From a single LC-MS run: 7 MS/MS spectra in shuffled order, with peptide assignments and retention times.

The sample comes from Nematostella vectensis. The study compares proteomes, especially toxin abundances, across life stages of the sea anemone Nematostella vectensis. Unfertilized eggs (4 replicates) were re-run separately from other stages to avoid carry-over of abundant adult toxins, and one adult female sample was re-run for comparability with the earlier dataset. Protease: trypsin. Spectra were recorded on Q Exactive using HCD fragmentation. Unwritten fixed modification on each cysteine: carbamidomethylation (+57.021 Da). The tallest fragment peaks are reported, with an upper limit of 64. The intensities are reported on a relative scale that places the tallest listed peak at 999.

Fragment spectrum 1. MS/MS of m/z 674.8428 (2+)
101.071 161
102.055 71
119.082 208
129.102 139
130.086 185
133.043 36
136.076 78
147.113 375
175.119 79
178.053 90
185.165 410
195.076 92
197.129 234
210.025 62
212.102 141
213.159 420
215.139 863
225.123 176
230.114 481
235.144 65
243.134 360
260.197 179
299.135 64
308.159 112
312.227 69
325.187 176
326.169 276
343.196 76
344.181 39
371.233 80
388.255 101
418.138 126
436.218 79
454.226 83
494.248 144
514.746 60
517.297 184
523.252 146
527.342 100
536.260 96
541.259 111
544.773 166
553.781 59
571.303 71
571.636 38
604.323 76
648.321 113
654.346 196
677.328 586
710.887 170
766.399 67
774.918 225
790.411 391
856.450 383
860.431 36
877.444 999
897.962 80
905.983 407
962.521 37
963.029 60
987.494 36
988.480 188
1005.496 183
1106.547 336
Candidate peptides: {"ELTQSLCEQIK": "99%"}
Ion assignments:
  877.444 y7
  215.139 a2
  677.328 y5
  230.114 int. TQ
  790.411 y6
  147.113 y1
  243.134 b2
  1106.547 y9
  326.169 b3-H2O
  654.346 b6-H2O
  988.480 y8-NH3
  130.086 y1-NH3
  517.297 y4
  1005.496 y8
  260.197 y2
  225.123 b2-H2O
  325.187 int. LTQ-H2O
  544.773 y9-H2O^2+
  101.071 imm Q
  494.248 y8-H2O^2+
  212.102 int. TQ-H2O
  129.102 y1-H2O
  418.138 int. CEQ
  541.259 b5-H2O
  388.255 y3
  454.226 b4-H2O
  343.196 int. LTQ
  102.055 a1
  553.781 y9^2+
  344.181 b3
  133.043 imm C(cam)
  987.494 y8-H2O
Recorded at 69.6 min

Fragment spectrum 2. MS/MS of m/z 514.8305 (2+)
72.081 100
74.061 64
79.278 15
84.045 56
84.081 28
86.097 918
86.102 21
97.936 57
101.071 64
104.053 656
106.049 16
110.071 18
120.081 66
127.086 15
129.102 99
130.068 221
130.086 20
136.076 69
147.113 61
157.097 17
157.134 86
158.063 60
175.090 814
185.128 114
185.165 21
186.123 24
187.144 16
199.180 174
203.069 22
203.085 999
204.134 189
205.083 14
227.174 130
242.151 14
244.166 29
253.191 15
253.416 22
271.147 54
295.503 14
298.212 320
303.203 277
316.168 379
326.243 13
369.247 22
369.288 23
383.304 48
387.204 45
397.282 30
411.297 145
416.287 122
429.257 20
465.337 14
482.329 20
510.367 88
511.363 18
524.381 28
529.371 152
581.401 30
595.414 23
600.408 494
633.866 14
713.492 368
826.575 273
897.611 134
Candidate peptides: {"MALLALLVGK": "99%"}
Ion assignments:
  203.085 b2
  86.097 imm L/I
  175.090 a2
  104.053 imm M
  600.408 y6
  316.168 b3
  713.492 y7
  298.212 int. ALL
  303.203 y3
  826.575 y8
  204.134 y2
  199.180 int. LL-CO
  529.371 y5
  411.297 int. LLAL
  897.611 y9
  227.174 int. LL
  416.287 y4
  185.128 int. AL
  72.081 imm V
  129.102 y1-H2O
  157.134 int. AL-CO
  147.113 y1
  397.282 int. ALLV
  84.081 imm K-NH3
  186.123 y2-H2O
  369.247 int. ALLA
  130.086 y1-NH3
  429.257 b4
  157.097 int. VG
  326.243 int. LLV
Recorded at 126.0 min

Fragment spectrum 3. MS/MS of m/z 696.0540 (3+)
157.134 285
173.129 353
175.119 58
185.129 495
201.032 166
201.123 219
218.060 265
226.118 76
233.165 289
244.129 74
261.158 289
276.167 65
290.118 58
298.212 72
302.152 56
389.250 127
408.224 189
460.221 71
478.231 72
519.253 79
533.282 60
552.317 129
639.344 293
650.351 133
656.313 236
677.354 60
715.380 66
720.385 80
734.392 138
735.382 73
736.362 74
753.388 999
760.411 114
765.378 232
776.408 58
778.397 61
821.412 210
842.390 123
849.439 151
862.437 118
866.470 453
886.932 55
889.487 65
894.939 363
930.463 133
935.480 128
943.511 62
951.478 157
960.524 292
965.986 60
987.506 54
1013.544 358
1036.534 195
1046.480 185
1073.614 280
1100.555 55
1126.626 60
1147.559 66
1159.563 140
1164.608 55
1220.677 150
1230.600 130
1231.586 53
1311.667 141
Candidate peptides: {"SLLNPHNLALFINSYITR": "99%"}
Ion assignments:
  753.388 y6
  185.129 int. LA
  866.470 y7
  1013.544 y8
  173.129 a2
  639.344 y5
  960.524 b9
  233.165 int. LF-CO
  261.158 int. LF
  157.134 int. LA-CO
  1073.614 b10
  201.123 b2
  1220.677 b11
  552.317 y4
  389.250 y3
  736.362 y6-NH3
  735.382 y6-H2O
  478.231 int. INSY
  298.212 int. LAL
  889.487 b8
  276.167 y2
  943.511 y16^2+
  533.282 int. PHNLA
  1126.626 y9
  175.119 y1
  776.408 b7
Recorded at 133.5 min

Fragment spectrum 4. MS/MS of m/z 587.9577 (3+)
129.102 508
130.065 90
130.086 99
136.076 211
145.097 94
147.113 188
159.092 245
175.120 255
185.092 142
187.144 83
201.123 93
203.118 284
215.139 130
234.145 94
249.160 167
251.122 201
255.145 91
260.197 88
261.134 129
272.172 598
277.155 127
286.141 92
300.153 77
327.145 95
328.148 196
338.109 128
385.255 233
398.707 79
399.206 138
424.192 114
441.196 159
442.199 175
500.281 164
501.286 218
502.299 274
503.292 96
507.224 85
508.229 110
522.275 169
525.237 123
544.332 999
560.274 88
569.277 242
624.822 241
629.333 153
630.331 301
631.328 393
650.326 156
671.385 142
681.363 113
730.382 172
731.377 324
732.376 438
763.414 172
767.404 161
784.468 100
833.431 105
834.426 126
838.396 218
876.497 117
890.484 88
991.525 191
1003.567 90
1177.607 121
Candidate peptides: {"GGNGDLAWDLIQSCKK": "99%"}
Ion assignments:
  129.102 y1-H2O
  159.092 imm W
  624.822 y10^2+
  991.525 y8
  147.113 y1
  763.414 y6
  522.275 y4
  767.404 y13^2+
  650.326 y5
  1177.607 y9
  876.497 y7
  681.363 y11^2+
  130.086 y1-NH3
Recorded at 87.2 min

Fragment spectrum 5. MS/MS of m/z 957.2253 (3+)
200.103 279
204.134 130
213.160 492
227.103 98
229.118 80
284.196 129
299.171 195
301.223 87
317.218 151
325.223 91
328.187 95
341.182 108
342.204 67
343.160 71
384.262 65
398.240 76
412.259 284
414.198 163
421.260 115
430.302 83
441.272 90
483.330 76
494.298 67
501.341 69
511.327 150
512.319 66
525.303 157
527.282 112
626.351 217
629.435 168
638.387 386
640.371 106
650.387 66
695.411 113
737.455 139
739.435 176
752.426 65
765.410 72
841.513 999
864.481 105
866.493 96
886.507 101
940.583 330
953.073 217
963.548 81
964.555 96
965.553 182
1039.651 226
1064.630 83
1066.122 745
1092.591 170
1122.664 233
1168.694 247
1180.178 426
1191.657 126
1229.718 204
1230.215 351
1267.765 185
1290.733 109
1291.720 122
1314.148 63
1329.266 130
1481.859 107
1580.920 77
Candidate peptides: {"LVAQVDLPEPVKVDVVEVVPDKAILGK": "99%"}
Ion assignments:
  841.513 y8
  1066.122 y20^2+
  213.160 b2
  1180.178 y22^2+
  638.387 int. PVKVDV
  1230.215 y23^2+ iso1
  940.583 y9
  412.259 b4
  200.103 int. AQ
  1168.694 y11
  1122.664 y21^2+
  1039.651 y10
  953.073 y18^2+
  626.351 b6
  1229.718 y23^2+
  299.171 int. VAQ
  1267.765 y12
  965.553 b18^2+
  739.435 b7
  629.435 y6
  414.198 int. AQVD
  525.303 int. PDKAI
  317.218 y3
  511.327 b5
  204.134 y2
  1329.266 y25^2+
  284.196 b3
  421.260 y8^2+
  341.182 int. PDK
  1481.859 y14
  886.507 y25^3+
  227.103 int. PE
  328.187 int. VDL
  325.223 int. PVK
  430.302 y4
  229.118 int. DL
  1580.920 y15
  398.240 int. VAQV
  483.330 a5
  343.160 int. QVD
  501.341 y5
  494.298 b5-NH3
  650.387 int. PEPVKV
  384.262 a4
  752.426 b14^2+
Recorded at 113.5 min

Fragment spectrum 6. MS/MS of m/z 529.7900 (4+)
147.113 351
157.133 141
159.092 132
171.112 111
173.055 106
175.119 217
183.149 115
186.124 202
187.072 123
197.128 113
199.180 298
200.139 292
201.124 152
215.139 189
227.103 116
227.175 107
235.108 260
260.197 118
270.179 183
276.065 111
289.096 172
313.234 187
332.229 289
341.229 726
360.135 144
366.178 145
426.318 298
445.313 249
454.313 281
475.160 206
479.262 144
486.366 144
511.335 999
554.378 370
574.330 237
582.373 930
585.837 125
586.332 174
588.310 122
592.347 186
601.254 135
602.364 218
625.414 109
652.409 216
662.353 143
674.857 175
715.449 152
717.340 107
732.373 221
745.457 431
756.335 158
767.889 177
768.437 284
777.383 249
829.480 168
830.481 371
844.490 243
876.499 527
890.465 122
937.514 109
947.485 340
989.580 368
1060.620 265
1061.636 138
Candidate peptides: {"RLAIGAADCQALMSNVIGKK": "99%"}
Ion assignments:
  511.335 b5
  582.373 b6
  341.229 b3
  876.499 y8
  745.457 y7
  554.378 a6
  989.580 y9
  147.113 y1
  426.318 a4
  332.229 y3
  768.437 b8
  454.313 b4
  1060.620 y10
  445.313 y4
  732.373 y13^2+
  475.160 int. ADCQ
  186.124 int. GK
  313.234 a3
  270.179 int. VIG
  767.889 y14^2+
  674.857 y12^2+
  586.332 y11-NH3^2+
  289.096 int. CQ
  360.135 int. CQA
  585.837 y11-H2O^2+
  187.072 int. AD
  276.065 int. DC
Probably mixed in: LGLDAEMIAK (2+, m/z 530.79): b2 171.112, y6 662.353, y7 777.383, y8 890.465, y9 947.485
Recorded at 81.6 min

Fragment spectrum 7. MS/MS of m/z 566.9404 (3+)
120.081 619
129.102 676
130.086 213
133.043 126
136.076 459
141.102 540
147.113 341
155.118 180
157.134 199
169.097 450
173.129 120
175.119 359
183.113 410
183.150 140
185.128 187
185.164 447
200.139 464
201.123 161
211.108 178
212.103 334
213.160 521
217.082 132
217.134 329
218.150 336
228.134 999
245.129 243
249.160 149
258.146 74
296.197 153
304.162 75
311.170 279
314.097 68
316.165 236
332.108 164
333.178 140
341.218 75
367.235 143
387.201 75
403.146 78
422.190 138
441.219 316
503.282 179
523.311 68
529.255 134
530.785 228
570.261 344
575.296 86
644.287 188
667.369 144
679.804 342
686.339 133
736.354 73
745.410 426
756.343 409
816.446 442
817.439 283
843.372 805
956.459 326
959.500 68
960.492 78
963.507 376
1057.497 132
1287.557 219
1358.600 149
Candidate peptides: {"INLADDTLSWEHER": "99%"}
Ion assignments:
  228.134 b2
  843.372 y6
  200.139 a2
  756.343 y5
  175.119 y1
  570.261 y4
  679.804 y11^2+
  956.459 y7
  441.219 y3
  1287.557 y10
  644.287 y10^2+
  211.108 b2-NH3
  332.108 int. DDT
  1358.600 y11
  422.190 y6^2+
  529.255 y8^2+
  1057.497 y8
  403.146 int. ADDT
  304.162 y2
  387.201 int. LSW
  341.218 b3
  736.354 y12^2+
  314.097 int. DDT-H2O
Recorded at 83.4 min